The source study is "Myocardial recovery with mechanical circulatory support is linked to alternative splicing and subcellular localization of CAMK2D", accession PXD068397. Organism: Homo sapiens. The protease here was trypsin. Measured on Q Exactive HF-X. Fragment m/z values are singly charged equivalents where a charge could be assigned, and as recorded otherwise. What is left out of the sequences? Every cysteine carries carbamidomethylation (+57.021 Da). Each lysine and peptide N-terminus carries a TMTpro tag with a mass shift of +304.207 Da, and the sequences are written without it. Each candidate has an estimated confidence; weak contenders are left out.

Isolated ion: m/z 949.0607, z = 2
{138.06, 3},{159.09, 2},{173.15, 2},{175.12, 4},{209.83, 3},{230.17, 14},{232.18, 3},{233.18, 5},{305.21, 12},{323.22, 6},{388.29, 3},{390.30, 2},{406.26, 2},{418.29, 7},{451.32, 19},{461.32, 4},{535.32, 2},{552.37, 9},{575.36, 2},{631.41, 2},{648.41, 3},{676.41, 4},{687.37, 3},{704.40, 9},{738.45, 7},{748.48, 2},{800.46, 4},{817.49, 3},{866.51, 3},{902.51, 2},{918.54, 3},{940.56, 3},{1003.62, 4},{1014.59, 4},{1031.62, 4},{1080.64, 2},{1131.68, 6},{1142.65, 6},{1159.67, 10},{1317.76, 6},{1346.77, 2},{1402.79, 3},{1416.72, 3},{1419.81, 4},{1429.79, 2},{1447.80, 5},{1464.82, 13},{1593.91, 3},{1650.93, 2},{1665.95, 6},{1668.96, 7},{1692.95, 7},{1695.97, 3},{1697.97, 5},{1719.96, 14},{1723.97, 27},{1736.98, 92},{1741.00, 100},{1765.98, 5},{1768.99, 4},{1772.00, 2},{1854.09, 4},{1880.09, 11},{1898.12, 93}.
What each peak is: W immonium = 159.09; tag ion = 305.21; y1 = 451.32; b1 = 461.32; y2 = 552.37; b2 = 575.36; a3 = 676.41; b3-NH3 = 687.37; b3 = 704.40; y3 = 738.45; b4-NH3 = 800.46; b4 = 817.49; y4 = 866.51; b5 = 918.54; p-NH3²⁺ = 940.56; a6 = 1003.62; b6-NH3 = 1014.59; b6 = 1031.62; y6 = 1080.64; a7 = 1131.68; b7-NH3 = 1142.65; b7 = 1159.67
Best match: RNEITLQWTK [very high, 99%]
Modifications: only the fixed ones; Intensity explained: 20%; Bond coverage: 9 of 9; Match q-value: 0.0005; Order taken from the database: none